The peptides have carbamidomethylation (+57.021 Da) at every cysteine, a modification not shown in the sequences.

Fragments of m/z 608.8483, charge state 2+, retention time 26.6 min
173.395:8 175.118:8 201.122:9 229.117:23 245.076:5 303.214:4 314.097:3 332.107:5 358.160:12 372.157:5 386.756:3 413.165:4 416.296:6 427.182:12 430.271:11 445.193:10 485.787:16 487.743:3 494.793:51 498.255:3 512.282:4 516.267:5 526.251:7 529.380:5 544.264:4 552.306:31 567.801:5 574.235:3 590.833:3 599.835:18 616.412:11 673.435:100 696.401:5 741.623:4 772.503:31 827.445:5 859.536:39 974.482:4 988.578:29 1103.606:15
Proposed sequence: LN(deam)ESVGSILKR [0.99]
PTMs: deamidation on N2 | Precursor mass error: -0.2 ppm | Bond coverage: 10 of 10 | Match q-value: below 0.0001
Fragment assignments:
| m/z | ion |
|---|---|
| 175.12 | y1 |
| 201.12 | a2 |
| 229.12 | b2 |
| 245.08 | internal N(deam)E |
| 303.21 | y2 |
| 314.10 | internal N(deam)ES-H2O |
| 332.11 | internal N(deam)ES |
| 358.16 | b3 |
| 386.76 | y7++ |
| 416.30 | y3 |
| 427.18 | b4-H2O |
| 430.27 | y8++ |
| 445.19 | b4 |
| 485.79 | y9-H2O++ |
| 494.79 | y9++ |
| 516.27 | a5 |
| 526.25 | b5-H2O |
| 529.38 | y4 |
| 544.26 | b5 |
| 552.31 | y10++ |
| 616.41 | y5 |
| 673.44 | y6 |
| 772.50 | y7 |
| 859.54 | y8 |
| 988.58 | y9 |
| 1103.61 | y10 |

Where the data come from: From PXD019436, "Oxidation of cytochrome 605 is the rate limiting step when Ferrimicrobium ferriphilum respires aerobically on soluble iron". Derived from Ferrimicrobium acidiphilum DSM 19497. Recorded for this sample: run type: fraction series; strain: DSM 19497; material: cells; fraction: basic reverse phase fraction 10. Protein digestion was performed with trypsin. Acquisition details: instrument Orbitrap Fusion, fragmentation HCD.